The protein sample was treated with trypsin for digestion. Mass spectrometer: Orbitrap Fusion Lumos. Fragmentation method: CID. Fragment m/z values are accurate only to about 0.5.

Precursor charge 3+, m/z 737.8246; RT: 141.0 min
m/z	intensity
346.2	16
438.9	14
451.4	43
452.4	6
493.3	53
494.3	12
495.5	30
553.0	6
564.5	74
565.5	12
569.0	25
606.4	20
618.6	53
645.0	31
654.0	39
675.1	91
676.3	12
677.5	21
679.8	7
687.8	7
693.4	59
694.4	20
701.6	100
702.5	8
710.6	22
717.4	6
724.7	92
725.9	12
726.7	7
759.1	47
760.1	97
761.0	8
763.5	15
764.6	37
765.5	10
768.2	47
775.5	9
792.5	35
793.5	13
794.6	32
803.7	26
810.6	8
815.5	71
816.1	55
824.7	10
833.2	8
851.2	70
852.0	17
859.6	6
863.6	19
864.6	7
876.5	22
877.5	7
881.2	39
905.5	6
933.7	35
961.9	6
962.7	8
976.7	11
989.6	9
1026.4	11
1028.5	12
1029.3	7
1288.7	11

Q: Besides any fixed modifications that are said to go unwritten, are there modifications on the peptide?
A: Yes. The peptide carries the following: a TMTpro tag on the N-terminus, a TMTpro tag on K1 and a TMTpro tag on K12.

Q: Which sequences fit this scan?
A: [TMTpro]-K[TMTpro]SALQVLVSILK[TMTpro], probability 0.99

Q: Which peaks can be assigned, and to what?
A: y1 451.4; y1 isotope 452.4; y2 564.5; y2 isotope 565.5; b5(2+) 569.0; b6(2+) 618.6; b7(2+) 675.1; y3 677.5; b8(2+) 724.7; b9-H2O(2+) 759.1; y4 764.6; y4 isotope 765.5; b9(2+) 768.2; b2 or b10(2+) 824.7; y5 863.6; y5 isotope 864.6; b11(2+) 881.2; y6 976.7

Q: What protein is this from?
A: Condensin-2 complex subunit D3 (NCAPD3, P42695), residues 559 to 570.

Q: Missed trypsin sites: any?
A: The sequence shows 1: after K1.

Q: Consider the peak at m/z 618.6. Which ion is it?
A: m/z 618.6 is labelled b6(2+), which refers to the first 6 residues (KSALQV), charge 2+.

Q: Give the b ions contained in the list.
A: b5, b6, b7, b8, b9 and b11.